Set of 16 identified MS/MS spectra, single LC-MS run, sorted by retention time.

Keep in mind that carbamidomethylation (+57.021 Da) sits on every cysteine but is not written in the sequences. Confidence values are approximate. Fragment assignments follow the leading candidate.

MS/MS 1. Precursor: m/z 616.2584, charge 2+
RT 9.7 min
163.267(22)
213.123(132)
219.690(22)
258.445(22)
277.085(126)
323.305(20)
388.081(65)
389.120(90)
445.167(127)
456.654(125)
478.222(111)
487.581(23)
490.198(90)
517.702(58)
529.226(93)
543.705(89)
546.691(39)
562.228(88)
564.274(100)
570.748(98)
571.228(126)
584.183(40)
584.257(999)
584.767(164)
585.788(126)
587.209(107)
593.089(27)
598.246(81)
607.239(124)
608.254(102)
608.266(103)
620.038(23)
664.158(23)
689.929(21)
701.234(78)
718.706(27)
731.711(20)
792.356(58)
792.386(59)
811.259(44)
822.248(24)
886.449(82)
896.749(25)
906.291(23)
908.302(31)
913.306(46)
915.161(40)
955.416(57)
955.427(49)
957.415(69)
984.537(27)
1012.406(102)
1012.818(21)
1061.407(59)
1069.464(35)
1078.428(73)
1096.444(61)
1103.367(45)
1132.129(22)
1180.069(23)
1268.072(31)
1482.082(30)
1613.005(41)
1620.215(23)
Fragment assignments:
564.274	y4
792.356	y6
955.427	y7
478.222	y7++
277.085	b2
584.257	prec-CH4SO++
Sequences that fit:
1. M[Oxidation]EYNNCEKK, probability 0.90

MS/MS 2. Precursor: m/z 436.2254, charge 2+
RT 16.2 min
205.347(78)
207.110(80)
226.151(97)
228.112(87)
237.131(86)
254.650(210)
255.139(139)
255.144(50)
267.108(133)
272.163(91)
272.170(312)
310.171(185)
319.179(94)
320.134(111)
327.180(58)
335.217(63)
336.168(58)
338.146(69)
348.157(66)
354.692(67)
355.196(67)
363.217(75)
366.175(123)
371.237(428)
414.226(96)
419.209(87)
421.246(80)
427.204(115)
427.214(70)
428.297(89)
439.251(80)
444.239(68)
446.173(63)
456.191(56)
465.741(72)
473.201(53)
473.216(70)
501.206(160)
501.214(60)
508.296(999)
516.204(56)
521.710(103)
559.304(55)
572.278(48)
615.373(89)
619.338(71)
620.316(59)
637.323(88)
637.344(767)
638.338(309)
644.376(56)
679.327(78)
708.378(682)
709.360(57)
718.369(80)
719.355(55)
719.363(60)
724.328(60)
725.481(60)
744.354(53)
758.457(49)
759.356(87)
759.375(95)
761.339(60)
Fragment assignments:
272.170	y2
371.237	y3
508.296	y4
254.650	y4++
637.344	y5
319.179	y5++
708.378	y6
354.692	y6++
501.206	b4
255.144	y2-NH3
619.338	y5-H2O
620.316	y5-NH3
310.171	y5-H2O++
679.327	b6-H2O
207.110	a2
427.214	prec-H2O++
267.108	internal-EH
320.134	internal-AEH-H2O
338.146	internal-AEH
366.175	internal-EHV
Sequences that fit:
1. YAEHVPR, probability 0.99

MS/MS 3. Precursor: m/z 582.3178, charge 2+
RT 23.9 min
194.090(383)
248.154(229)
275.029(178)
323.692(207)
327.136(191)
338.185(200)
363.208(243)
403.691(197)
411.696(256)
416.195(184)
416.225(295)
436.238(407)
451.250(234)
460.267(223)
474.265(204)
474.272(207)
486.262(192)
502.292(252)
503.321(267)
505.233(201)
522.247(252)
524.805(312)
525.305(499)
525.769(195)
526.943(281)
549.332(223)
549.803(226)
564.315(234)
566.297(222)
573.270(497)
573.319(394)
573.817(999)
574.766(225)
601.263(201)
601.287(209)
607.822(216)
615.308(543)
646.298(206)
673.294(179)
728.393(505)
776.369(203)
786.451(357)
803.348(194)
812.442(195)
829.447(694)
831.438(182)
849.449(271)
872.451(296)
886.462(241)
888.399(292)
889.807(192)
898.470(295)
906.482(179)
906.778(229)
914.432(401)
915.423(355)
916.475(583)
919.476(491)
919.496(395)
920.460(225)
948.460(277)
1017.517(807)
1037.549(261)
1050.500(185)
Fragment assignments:
436.238	y4
549.332	y5
524.805	y9++
615.308	b5
728.393	b6
829.447	b7
916.475	b8
1017.517	b9
898.470	b8-H2O
573.319	prec-H2O++
Sequences that fit:
1. DRTELLTSTK, probability 0.95

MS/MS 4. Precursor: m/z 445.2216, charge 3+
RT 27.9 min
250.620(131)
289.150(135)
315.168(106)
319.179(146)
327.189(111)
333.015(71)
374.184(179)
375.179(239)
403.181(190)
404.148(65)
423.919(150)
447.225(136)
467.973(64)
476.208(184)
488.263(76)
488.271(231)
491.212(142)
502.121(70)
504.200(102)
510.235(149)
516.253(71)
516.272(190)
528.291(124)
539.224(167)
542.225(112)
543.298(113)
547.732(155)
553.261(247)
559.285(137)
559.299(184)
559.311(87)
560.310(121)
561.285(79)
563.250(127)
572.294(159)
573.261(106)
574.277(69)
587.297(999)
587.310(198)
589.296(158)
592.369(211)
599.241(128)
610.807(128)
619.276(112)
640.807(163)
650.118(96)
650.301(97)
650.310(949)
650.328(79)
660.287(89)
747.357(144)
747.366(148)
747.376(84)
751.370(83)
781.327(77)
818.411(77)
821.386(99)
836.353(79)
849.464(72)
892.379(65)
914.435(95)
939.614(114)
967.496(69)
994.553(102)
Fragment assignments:
553.261	y5
650.310	y6
747.366	y7
374.184	y7++
818.411	y8
403.181	b3
516.253	b4
587.297	b5
821.386	b8-NH3
375.179	a3
488.263	a4
559.299	a5
Sequences that fit:
1. DRMIAPPGEGYK, probability 0.90

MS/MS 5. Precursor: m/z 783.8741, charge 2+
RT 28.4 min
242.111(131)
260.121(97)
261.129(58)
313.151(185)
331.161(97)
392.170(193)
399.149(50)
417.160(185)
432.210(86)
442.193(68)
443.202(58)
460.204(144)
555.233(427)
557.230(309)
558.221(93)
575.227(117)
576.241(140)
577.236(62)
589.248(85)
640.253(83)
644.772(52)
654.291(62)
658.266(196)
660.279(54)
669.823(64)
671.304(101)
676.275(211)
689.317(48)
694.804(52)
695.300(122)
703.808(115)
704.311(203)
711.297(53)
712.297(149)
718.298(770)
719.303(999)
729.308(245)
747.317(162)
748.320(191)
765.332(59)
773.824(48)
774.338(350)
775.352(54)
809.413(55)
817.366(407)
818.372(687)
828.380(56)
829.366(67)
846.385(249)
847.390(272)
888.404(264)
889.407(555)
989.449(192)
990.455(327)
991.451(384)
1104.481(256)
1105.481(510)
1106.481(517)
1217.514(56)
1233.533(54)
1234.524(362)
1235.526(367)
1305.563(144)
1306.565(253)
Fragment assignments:
809.413	y7
669.823	y12++
671.304	b6
1234.524	b11
1217.514	b11-NH3
775.352	prec-NH3++
1235.526	b11 M+1
Sequences that fit:
1. DIAENQSQFSNVSK, probability 0.90

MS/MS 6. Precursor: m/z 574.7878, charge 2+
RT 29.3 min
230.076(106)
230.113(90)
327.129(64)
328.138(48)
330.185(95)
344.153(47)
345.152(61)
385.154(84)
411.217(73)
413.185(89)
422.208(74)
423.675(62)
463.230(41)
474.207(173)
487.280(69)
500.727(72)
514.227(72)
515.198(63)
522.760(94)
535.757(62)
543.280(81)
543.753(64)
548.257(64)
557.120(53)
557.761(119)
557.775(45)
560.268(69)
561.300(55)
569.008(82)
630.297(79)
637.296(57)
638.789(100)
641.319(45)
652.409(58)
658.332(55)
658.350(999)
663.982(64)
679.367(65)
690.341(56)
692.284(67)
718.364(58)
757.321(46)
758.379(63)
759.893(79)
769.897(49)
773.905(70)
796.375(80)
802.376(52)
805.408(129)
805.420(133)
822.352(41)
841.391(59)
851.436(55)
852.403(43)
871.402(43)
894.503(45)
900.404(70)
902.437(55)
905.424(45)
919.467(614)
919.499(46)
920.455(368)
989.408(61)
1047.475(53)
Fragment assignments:
561.300	y5
658.350	y6
805.420	y7
919.467	y8
230.113	b2
344.153	b3
543.280	y5-H2O
641.319	y6-NH3
902.437	y8-NH3
327.129	b3-NH3
757.321	b7-NH3
Sequences that fit:
1. TQNFPGEISR, probability 0.90

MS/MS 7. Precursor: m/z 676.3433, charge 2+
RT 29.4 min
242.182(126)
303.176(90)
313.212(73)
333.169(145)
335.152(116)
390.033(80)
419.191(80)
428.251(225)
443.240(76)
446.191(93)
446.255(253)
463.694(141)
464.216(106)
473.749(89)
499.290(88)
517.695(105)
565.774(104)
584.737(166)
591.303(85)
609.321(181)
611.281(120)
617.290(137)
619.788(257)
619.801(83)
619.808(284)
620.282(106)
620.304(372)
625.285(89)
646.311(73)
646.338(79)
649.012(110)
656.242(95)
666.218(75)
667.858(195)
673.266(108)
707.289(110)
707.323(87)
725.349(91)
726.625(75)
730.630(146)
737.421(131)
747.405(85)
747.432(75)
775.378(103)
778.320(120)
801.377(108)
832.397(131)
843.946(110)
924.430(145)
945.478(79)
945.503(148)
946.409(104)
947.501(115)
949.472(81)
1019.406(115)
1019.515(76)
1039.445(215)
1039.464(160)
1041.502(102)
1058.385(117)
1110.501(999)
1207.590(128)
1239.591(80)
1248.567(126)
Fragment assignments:
446.255	y4
609.321	y5
924.430	y8
1039.464	y9
1110.501	y10
619.801	y11++
242.182	b2
428.251	b4
499.290	b5
1019.515	b9
591.303	y5-H2O
707.323	y6-NH3
611.281	y11-NH3++
725.349	b7-H2O
Sequences that fit:
1. IKADAEDYLGEK, probability 0.99

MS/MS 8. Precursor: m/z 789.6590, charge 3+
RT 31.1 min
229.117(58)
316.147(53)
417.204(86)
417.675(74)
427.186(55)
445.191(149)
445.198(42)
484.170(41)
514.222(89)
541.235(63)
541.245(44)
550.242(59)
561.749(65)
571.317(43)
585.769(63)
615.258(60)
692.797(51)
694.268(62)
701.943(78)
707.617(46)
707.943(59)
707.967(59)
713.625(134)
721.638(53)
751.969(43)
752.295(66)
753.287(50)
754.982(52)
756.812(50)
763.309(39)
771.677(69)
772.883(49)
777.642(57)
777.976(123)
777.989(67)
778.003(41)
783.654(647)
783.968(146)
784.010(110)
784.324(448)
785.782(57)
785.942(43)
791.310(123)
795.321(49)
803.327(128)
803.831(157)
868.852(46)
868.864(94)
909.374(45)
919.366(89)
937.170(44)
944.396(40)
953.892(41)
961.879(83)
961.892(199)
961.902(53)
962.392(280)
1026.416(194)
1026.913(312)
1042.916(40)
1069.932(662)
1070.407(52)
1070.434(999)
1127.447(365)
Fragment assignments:
803.327	y14++
961.892	y17++
1026.416	y18++
1069.932	y19++
713.625	y19+++
1127.447	y20++
229.117	b2
316.147	b3
445.191	b4
550.242	b10++
585.769	b11++
763.309	y6-H2O
694.268	y12-H2O++
909.374	y16-H2O++
427.186	b4-H2O
514.222	b5-H2O
615.258	b6-H2O
541.245	b10-H2O++
783.654	prec-H2O+++
783.968	prec-NH3+++
803.831	y14++ M+1
962.392	y17++ M+1
1026.913	y18++ M+1
1070.434	y19++ M+1
Sequences that fit:
1. IDSESTESIHADDEGMQEMDK, probability 0.90

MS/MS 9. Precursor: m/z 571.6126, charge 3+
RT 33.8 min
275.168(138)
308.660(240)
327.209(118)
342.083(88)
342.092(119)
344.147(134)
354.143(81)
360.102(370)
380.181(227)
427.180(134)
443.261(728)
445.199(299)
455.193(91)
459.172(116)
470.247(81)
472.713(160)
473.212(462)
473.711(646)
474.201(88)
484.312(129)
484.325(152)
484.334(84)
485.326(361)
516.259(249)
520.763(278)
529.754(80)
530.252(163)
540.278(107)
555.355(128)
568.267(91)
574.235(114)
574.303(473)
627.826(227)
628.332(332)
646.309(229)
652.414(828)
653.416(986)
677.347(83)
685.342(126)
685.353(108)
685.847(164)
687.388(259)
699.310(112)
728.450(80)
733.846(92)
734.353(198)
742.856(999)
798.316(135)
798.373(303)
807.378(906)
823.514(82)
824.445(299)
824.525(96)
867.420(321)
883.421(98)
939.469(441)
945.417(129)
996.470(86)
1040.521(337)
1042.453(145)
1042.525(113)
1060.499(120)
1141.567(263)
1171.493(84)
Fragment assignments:
275.168	y3
443.261	y5
574.303	y6
687.388	y7
824.445	y8
939.469	y9
1040.521	y10
520.763	y10++
1141.567	y11
627.826	y12++
685.342	y13++
742.856	y14++
807.378	y15++
344.147	b3
459.172	b4
733.846	y14-H2O++
798.373	y15-H2O++
342.092	internal-EDD-H2O
354.143	internal-TDH
360.102	internal-EDD
628.332	y12++ M+1
685.847	y13++ M+1
Sequences that fit:
1. VEDDITTDHIMPAGAK, probability 0.99

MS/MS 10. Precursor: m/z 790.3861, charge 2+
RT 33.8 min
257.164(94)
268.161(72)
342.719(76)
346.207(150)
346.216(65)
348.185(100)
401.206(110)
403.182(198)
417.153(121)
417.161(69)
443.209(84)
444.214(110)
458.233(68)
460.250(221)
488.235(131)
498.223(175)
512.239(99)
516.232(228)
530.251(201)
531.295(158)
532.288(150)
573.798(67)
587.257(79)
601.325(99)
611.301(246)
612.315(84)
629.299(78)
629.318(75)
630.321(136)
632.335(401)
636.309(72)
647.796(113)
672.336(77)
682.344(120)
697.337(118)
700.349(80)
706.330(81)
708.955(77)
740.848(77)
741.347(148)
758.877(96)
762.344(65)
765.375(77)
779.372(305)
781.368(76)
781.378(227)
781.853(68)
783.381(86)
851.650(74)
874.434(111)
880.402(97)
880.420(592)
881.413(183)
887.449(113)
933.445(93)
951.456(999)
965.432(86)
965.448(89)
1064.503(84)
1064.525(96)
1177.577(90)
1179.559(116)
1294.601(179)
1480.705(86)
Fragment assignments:
348.185	y3
706.330	y6
965.432	y8
1064.503	y9
1177.577	y10
403.182	b4
874.434	b8
458.233	y4-H2O
630.321	y11-NH3++
781.378	prec-H2O++
Sequences that fit:
1. SSEVLVCVTEQNSK, probability 0.90

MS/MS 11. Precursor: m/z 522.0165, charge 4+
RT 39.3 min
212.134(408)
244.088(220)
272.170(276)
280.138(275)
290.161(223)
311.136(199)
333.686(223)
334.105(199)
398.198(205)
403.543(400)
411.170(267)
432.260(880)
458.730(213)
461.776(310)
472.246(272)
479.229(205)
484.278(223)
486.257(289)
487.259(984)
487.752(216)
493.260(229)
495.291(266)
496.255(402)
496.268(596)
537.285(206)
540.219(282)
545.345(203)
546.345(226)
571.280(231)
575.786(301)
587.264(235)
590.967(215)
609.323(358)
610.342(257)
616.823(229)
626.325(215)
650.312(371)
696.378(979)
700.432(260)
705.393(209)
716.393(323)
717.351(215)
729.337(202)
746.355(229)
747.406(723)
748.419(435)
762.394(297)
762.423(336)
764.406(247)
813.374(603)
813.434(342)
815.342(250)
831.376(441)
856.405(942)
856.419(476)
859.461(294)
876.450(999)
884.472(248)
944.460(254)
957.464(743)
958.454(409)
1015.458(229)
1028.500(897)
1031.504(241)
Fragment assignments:
272.170	y2
496.268	y4
696.378	y6
856.405	y7
957.464	y8
479.229	y8++
1028.500	y9
944.460	b9
876.450	y16-H2O++
280.138	internal-AAH
Sequences that fit:
1. IMAAHGLSYIATCSISHPR, probability 0.90

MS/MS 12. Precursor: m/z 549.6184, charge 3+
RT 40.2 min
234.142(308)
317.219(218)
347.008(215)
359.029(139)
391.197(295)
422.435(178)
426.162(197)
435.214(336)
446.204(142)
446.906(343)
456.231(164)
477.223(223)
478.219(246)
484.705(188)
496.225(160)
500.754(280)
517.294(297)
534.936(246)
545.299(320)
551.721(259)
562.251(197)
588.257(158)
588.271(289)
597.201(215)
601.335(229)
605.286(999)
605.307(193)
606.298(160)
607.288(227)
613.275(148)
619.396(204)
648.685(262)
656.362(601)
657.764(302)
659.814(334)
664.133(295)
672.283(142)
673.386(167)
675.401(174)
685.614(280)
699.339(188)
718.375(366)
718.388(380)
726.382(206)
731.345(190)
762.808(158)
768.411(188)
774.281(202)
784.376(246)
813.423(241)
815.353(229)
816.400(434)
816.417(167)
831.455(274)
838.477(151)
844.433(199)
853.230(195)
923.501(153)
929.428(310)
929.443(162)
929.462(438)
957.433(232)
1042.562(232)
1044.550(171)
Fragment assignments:
477.223	y5
605.286	y6
718.375	y7
831.455	y8
656.362	b6
816.400	b7
929.462	b8
1042.562	b9
588.257	y6-NH3
456.231	b8-H2O++
605.307	b11-H2O++
Sequences that fit:
1. KGELDICIIQGSEGK, probability 0.90

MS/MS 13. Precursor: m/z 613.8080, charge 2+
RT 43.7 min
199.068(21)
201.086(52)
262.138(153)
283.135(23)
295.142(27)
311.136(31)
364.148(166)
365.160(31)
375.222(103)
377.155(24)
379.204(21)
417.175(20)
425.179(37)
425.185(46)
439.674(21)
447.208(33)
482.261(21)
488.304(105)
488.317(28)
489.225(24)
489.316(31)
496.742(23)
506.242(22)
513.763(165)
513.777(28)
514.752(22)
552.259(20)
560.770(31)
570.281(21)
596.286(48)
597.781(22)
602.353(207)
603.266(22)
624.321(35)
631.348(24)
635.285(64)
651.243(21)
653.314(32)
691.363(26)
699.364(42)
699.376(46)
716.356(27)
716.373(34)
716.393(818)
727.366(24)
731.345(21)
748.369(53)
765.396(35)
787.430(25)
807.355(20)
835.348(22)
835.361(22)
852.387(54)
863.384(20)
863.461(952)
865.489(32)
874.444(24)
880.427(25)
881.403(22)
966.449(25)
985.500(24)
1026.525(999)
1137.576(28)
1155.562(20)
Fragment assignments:
262.138	y2
375.222	y3
488.304	y4
602.353	y5
716.393	y6
863.461	y7
1026.525	y8
513.763	y8++
1155.562	y9
201.086	b2
364.148	b3
852.387	b7
699.364	y6-NH3
835.361	b7-NH3
311.136	internal-YF
425.179	internal-YFN
Sequences that fit:
1. AEYFNNLLDK, probability 0.99

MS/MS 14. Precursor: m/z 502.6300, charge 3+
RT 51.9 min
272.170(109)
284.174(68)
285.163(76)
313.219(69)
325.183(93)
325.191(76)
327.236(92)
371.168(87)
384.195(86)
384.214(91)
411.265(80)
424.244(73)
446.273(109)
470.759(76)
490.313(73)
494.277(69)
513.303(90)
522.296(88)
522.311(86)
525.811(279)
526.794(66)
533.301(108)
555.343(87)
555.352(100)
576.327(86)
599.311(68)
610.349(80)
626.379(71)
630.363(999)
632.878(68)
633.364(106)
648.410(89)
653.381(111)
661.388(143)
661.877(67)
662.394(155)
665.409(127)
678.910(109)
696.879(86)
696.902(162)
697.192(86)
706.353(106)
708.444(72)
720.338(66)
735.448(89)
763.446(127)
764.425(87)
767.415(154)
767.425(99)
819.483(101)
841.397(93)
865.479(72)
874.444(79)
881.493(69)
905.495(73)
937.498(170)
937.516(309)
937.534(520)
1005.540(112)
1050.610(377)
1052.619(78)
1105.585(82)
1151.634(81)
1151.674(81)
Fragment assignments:
446.273	y3
533.301	y4
630.363	y5
767.415	y6
384.214	y6++
937.534	y8
1050.610	y9
525.811	y9++
1151.674	y10
576.327	y10++
632.878	y11++
661.388	y12++
696.902	y13++
626.379	b7
Sequences that fit:
1. IAGITLGIHPSWIK, probability 0.99

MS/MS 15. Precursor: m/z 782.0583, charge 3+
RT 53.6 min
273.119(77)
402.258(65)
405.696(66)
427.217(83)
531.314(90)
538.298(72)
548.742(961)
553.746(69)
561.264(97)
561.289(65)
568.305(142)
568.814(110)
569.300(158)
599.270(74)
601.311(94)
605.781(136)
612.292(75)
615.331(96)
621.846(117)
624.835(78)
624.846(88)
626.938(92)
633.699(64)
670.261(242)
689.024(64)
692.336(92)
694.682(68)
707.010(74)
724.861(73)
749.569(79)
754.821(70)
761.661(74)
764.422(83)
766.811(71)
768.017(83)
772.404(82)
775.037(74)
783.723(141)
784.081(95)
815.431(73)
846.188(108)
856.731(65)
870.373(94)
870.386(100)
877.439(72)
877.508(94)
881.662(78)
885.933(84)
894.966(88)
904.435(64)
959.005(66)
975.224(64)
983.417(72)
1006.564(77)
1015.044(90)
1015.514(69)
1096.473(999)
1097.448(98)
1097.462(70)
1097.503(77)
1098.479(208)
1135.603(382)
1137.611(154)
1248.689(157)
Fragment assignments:
670.261	y5
870.373	y7
1096.473	y9
548.742	y9++
764.422	b7
877.508	b8
1006.564	b9
1135.603	b10
568.305	b10++
1248.689	b11
624.846	b11++
772.404	b14-H2O++
427.217	internal-LPES
599.270	internal-PESIGD
Sequences that fit:
1. LTLHEVALEELPESIGDCYR, probability 0.90

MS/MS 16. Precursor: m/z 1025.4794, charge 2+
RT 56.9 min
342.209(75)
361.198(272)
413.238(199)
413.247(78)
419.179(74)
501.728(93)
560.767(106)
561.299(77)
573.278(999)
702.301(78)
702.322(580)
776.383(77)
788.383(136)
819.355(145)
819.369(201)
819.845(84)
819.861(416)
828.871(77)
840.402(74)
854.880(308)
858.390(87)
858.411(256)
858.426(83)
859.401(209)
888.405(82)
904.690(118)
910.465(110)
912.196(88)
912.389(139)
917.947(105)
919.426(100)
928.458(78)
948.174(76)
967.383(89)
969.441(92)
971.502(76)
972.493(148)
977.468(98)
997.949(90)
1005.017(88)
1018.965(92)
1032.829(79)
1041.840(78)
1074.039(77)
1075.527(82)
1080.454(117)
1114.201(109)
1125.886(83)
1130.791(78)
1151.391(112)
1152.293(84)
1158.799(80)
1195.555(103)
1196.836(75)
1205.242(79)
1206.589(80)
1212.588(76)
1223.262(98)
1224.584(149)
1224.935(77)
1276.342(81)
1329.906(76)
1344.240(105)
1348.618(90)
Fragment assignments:
361.198	y2
573.278	y4
702.322	y5
858.411	y7
971.502	y8
819.355	y13++
854.880	y14++
912.389	y15++
342.209	b3
413.238	b4
788.383	b7
919.426	b8
1348.618	b12
840.402	y7-H2O
Sequences that fit:
1. ILDAPYDMCIGVEPDWR, probability 0.99

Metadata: Taxon: Candidatus Lokiarchaeum ossiferum. Experimental condition: material: formaldehyde-crosslinked cell lysate; treatment: IgG beads (control); extract: immunoprecipitation, on-bead digest. Digestion protease: trypsin. Instrument: timsTOF HT.